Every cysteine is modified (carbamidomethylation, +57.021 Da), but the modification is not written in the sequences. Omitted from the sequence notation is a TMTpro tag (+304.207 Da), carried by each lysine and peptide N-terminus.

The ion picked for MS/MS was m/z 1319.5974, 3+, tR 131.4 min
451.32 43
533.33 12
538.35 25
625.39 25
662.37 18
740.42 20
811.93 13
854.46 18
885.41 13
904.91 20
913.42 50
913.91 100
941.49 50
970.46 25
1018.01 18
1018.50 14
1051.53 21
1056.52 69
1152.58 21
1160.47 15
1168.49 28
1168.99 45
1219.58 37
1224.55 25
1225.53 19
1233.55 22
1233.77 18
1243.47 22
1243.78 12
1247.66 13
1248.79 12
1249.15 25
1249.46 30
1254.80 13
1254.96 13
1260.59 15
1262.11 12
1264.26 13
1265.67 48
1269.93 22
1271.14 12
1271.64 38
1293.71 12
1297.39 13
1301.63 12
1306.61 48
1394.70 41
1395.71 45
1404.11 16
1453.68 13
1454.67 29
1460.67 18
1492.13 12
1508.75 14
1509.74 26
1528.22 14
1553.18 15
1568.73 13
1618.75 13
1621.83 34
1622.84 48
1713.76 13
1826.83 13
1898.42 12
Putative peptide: EVELM(ox)ETIENLSDDIGS(ph)NNFSYDSNDSSK - 0.55; alternatively EVELM(ox)ETIENLS(ph)DDIGSNNFSYDSNDSSK - 0.45
Protein match: Uncharacterized protein (PF3D7_1328300, Q8IE43); Location: 29-57; Species: Plasmodium falciparum; Neutral mass: 3955.770 Da
Ion assignments, assuming the first:
  451.32 y1
  533.33 b2
  538.35 y2
  625.39 y3
  662.37 b3
  740.42 y4
  854.46 y5
  941.49 y6
  1051.53 b6
  1056.52 y7
  1152.58 b7
  1168.49 y18++
  1168.99 y18++ iso1
  1219.58 y8
  1247.66 b8-H2O
  1265.67 b8
  1306.61 y9
  1394.70 b9
  1395.71 b9 iso1
  1453.68 y10
  1508.75 b10
  1509.74 b10 iso1
  1621.83 b11
  1622.84 b11 iso1

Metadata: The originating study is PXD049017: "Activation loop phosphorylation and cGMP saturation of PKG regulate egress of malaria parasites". The sample analysed here came from Plasmodium falciparum 3D7. Experimental condition: strain: 3D7; material: schizonts; treatment: compound 2 for 2 h then washout for 15 min; extract: phosphopeptides (SMOAC TiO2 and Fe-NTA), high pH reversed-phase fraction; tmt mix: PKG-GFP control, pkg T695A and pkg T695E lines (rapamycin treated), 3 biological x 2 technical replicates; fraction: 4. Proteolytic enzyme: trypsin. Acquired on Orbitrap Eclipse with CID.